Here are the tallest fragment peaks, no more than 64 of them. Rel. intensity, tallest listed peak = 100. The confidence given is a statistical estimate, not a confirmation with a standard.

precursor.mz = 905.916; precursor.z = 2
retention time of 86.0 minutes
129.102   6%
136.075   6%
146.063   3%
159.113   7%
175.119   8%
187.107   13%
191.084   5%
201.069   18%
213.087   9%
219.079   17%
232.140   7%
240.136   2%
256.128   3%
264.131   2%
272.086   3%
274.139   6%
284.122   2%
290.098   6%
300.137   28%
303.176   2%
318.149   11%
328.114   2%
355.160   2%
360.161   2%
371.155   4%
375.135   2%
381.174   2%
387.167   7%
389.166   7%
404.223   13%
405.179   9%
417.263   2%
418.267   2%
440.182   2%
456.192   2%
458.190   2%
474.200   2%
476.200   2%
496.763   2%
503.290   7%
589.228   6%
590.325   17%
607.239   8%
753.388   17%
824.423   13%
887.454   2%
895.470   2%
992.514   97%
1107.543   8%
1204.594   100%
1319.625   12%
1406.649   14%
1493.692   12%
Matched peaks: 175.119 y1, 232.140 y2, 303.176 y3, 404.223 y4, 503.290 y5, 590.325 y6, 753.388 y7, 824.423 y8, 895.470 y9, 992.514 y10, 496.763 y10 2+, 1107.543 y11, 1204.594 y12, 1319.625 y13, 1406.649 y14, 1493.692 y15, 219.079 b2, 318.149 b3, 405.179 b4, 607.239 b6, 201.069 b2-H2O, 300.137 b3-H2O, 387.167 b4-H2O, 474.200 b5-H2O, 589.228 b6-H2O, 191.084 a2, 159.113 int SV-CO, 187.107 int SV, 213.087 int DP, 240.136 int PAA, 256.128 int SVS-H2O, 272.086 int SSD-H2O, 274.139 int SVS, 284.122 int DPA, 290.098 int SSD, 328.114 int DPD, 355.160 int DPAA, 381.174 int PDPA, 389.166 int VSSD, 136.075 imm(Y)
Call: MSVSSDPDPAAYSVTAGR (confident)
Mods: none
Calculated mass: 1809.8203 Da
Matched intensity: 94%
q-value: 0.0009
Precursor neutral mass: 1809.817 Da

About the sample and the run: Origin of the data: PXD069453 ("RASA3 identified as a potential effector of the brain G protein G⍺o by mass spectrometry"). Origin (species): Mus musculus. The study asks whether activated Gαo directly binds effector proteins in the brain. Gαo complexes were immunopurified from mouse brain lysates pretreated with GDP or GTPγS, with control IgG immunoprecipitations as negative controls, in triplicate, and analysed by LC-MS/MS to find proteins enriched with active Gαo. The sample: material: whole brain lysate immunoprecipitate; treatment: anti-Gαo IP, GDP; dose: 100 µM nucleotide; extract: gel plug in-gel tryptic digest. Digestion of the proteins employed trypsin. The instrument in this experiment was Q Exactive Plus.